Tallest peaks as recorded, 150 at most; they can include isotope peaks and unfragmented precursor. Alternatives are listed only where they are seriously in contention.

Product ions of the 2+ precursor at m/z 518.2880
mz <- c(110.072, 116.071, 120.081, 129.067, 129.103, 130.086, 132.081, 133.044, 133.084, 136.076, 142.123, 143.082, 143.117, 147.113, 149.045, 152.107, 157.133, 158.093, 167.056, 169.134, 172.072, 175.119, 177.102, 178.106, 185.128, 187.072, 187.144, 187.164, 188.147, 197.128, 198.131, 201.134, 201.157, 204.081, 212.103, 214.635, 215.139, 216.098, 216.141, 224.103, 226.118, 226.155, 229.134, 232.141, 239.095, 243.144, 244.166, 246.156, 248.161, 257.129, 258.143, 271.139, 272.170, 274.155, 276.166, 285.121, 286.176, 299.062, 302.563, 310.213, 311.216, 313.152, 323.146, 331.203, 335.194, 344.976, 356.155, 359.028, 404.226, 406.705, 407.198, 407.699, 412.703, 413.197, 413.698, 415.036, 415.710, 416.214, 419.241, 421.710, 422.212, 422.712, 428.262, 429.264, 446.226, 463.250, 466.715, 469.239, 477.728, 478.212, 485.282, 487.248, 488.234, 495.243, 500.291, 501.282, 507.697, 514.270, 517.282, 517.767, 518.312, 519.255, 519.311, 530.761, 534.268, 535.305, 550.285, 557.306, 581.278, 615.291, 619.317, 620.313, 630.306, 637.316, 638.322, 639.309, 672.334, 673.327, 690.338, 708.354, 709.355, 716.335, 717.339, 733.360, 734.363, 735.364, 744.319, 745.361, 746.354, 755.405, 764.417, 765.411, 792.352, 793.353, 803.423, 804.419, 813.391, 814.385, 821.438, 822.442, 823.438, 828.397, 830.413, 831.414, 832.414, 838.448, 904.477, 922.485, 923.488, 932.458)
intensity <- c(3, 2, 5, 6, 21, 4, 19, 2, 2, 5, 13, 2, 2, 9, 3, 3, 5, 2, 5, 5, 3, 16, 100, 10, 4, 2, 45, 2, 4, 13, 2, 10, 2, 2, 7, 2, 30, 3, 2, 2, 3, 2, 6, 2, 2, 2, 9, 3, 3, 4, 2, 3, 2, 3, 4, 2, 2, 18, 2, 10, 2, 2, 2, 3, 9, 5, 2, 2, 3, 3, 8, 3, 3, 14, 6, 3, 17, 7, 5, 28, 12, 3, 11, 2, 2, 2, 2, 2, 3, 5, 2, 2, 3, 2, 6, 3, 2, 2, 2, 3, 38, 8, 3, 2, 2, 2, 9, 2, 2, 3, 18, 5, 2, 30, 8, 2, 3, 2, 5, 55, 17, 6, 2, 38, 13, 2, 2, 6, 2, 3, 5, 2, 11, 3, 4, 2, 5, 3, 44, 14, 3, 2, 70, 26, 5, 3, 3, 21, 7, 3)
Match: ITIASSQSTK
Estimated confidence: almost certain
Chemical formula: C43H78N12O17
Calculated monoisotopic mass: 1034.5608 Da
Backbone bonds with an ion: 9 of 9
From protein: Uncharacterized protein (GEV33_002164, A0A8J6LJ25)
Protein positions: 113-122
Organism: Tenebrio molitor
Observed mass: 1034.561 Da
Residues the ladder does not order: none
Peak identities:
- 708.35: y7
- 187.14: a2
- 821.44: y8
- 637.32: y6
- 215.14: b2
- 922.49: y9
- 129.10: y1-H2O
- 709.36: y7 13C
- 822.44: y8 13C
- 197.13: b2-H2O
- 310.21: b3-H2O
- 335.19: y3
- 550.29: y5
- 147.11: y1
- 638.32: y6 13C
- 923.49: y9 13C
- 690.34: y7-H2O
- 130.09: y1-NH3
- 188.15: a2 13C
- 803.42: y8-H2O
- 248.16: y2
- 823.44: y8 13C2
- 904.48: y9-H2O
- 463.25: y4
- 446.23: y4-NH3
- 286.18: int. TIA
- 216.14: b2 13C
- 198.13: b2-H2O 13C
- 311.22: b3-H2O 13C

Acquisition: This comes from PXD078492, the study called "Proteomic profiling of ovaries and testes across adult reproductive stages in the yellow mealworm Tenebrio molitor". Sample species: Tenebrio molitor. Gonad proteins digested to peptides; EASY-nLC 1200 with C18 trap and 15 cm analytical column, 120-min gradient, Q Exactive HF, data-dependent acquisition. Experimental condition: material: ovary; time: 1 days post-eclosion. The peptides come from proteins digested with trypsin. Mass spectrometer: Q Exactive HF. Fragmentation method: HCD.